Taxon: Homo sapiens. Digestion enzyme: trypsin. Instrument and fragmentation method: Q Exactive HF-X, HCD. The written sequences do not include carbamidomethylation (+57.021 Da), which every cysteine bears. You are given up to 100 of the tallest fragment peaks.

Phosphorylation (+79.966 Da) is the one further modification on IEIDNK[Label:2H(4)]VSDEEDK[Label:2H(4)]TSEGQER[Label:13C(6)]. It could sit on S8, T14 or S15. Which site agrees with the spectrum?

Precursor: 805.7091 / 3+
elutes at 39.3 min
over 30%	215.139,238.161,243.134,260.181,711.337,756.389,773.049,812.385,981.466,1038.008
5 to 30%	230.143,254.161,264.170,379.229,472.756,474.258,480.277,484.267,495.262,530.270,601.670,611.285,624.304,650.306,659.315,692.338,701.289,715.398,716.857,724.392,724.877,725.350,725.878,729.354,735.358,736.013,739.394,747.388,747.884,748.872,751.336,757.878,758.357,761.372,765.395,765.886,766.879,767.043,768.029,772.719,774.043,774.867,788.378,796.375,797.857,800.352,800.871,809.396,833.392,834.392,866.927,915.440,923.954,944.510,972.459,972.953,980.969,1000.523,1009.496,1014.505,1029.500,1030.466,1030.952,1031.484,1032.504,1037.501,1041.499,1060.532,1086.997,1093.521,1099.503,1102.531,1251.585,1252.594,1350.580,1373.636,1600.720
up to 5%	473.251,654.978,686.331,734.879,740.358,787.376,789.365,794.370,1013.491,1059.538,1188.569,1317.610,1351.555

The position is S8, as in IEIDNK[Label:2H(4)]VS[Phospho]DEEDK[Label:2H(4)]TSEGQER[Label:13C(6)]. Localization to S8 is in line with y8 2+ at 472.756, y7 at 812.385 and y8 at 944.510; localization to T14 is not. The modification must be on S8, not on S15, to fit y8 2+ at 472.756, y6 at 711.337 and y7 at 812.385.

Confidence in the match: 99%
Ion assignments: 773.049 (p-H3PO4 3+); 243.134 (b2); 812.385 (y7); 1038.008 (y18-H3PO4 2+); 215.139 (a2); 981.466 (y17-H3PO4 2+); 711.337 (y6); 800.871 (y14-H3PO4 2+); 923.954 (y16-H3PO4 2+); 495.262 (y4); 866.927 (y15-H3PO4 2+); 472.756 (y8 2+); 1102.531 (y19-H3PO4 2+); 944.510 (y8); 659.315 (y11 2+); 624.304 (y5); 751.336 (y13-H3PO4 2+); 530.270 (y9 2+); 1373.636 (b12-H3PO4); 1086.997 (y18 2+); 1000.523 (b9-H3PO4); 650.306 (y11-H2O 2+); 1060.532 (y9 isotope); 1059.538 (y9); 794.370 (y7-H2O); 1188.569 (y10); 1317.610 (y11)